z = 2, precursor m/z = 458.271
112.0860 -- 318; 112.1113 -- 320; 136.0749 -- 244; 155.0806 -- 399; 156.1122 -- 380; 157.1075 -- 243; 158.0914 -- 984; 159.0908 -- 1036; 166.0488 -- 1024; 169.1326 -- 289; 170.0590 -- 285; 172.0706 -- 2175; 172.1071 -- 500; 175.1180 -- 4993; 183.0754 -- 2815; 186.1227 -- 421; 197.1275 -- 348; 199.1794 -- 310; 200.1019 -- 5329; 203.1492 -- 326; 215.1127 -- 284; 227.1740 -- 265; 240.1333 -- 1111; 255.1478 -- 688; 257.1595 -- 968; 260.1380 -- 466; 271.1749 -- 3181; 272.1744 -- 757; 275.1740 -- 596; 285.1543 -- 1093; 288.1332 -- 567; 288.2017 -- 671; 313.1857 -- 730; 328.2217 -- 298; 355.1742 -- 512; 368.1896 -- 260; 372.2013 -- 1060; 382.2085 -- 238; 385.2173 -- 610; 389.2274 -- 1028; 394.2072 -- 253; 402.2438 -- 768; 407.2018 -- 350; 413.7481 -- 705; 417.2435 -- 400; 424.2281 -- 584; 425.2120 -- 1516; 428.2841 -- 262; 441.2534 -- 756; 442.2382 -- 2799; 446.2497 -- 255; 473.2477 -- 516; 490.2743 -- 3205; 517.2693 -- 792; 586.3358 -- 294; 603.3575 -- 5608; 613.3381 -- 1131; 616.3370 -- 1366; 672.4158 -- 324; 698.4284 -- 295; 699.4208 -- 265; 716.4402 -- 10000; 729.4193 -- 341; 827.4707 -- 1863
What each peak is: 203.1492 [y1 +R[+28.0313]] | 389.2274 [y2 +W] | 490.2743 [y3 +T] | 603.3575 [y4 +L] | 716.4402 [y5 +L] | 200.1019 [b2 +AQ] | 313.1857 [b3 +L] | 186.1227 [y1-17] | 372.2013 [y2-17] | 473.2477 [y3-17] | 586.3358 [y4-17] | 698.4284 [y5-18] | 699.4208 [y5-17] | 827.4707 [y6-17] | 413.7481 [y6-18^2] | 183.0754 [b2-17] | 172.1071 [a2] | 199.1794 [internal-LL-28] | 227.1740 [internal-LL] | 260.1380 [internal-TW-28] | 288.1332 [internal-TW] | 328.2217 [internal-LLT] | 159.0908 [W immonium]
ID: AQLLTWR[+28.0313]
Match confidence: leaning
Close rivals: n/a

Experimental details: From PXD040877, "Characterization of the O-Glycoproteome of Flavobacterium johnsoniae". The sample was taken from Flavobacterium johnsoniae UW101. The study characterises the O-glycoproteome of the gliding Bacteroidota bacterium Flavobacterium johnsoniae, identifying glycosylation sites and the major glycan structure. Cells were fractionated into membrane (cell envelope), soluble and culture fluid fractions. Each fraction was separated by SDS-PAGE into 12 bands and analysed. Sample details: strain: UW101; material: soluble fraction; extract: SDS-PAGE gel bands, trypsin digest. Digestion of the proteins employed trypsin. For these measurements the instrument was Orbitrap Fusion Lumos.